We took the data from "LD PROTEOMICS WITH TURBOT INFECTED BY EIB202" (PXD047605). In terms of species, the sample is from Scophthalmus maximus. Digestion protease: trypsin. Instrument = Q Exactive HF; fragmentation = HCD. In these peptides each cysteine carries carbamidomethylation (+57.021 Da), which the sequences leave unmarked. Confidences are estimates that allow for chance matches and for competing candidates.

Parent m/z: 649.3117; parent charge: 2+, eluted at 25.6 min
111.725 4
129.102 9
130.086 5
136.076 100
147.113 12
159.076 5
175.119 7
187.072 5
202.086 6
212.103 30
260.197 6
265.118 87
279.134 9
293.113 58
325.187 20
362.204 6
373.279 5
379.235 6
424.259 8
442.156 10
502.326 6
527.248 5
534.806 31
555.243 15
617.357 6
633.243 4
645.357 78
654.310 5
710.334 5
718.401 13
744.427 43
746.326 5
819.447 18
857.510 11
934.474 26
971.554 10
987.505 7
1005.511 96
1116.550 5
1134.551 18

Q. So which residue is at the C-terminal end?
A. K, that is, lysine.

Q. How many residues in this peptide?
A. A total of 11 residues.

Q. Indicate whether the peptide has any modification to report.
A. No, nothing to report.

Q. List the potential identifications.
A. YEADTTDELLK
Estimated confidence: secure, 99%

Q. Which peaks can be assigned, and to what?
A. 129.102 y1-H2O | 130.086 y1-NH3 | 136.076 Imm-Y | 147.113 y1 | 159.076 internal-AD-CO | 187.072 internal-AD | 260.197 y2 | 265.118 a2 | 293.113 b2 | 373.279 y3 | 502.326 y4 | 617.357 y5 | 718.401 y6 | 819.447 y7 | 934.474 y8 | 987.505 y9-H2O | 1005.511 y9 | 1116.550 y10-H2O | 1134.551 y10
Likely also present: DDPNIVPSVTNK/2 at m/z 649.84, with 362.204 y3 | 442.156 b4 | 555.243 b5 | 645.357 y6 | 654.310 b6 | 744.427 y7 | 857.510 y8 | 971.554 y9